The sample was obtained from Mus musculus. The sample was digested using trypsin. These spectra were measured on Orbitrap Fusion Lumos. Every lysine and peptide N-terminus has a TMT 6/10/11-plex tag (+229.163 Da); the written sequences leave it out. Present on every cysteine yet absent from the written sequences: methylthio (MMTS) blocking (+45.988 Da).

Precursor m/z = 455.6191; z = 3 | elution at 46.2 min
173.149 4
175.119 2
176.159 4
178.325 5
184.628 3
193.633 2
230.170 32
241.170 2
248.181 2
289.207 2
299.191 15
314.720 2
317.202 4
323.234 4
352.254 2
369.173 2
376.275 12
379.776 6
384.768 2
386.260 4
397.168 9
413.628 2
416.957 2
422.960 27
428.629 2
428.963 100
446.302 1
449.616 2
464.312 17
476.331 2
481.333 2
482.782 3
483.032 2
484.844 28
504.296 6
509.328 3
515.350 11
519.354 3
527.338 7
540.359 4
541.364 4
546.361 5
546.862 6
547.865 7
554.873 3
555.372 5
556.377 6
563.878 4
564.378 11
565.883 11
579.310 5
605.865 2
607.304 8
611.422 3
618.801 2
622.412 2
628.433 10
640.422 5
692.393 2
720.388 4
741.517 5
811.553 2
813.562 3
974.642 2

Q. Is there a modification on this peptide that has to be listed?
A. Yes, this peptide carries phosphorylation on S1.

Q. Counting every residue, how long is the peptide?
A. Number of residues: 7.

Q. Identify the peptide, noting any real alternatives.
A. S[Phospho]PLLIRK
Conf.: 98%
Lower-ranked matches: none

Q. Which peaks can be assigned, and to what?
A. y1 +K (376.275), y3++ +IR (323.234), y4++ +L (379.776), y6++ +PL (484.844), b1 +S[Phospho] (397.168), b3 +PL (607.304), b4 +L (720.388), y2-NH3 (515.350), y3-NH3 (628.433), y3-NH3++ (314.720), y4-NH3 (741.517), y6-NH3++ (476.331), b3-H3PO4 (509.328), b4-H3PO4 (622.412), b6-H3PO4++ (446.302), a1 (369.173), a3 (579.310), a4 (692.393), p-H3PO4+++ (422.960), p-H2O+++ (449.616), whole tag (230.170)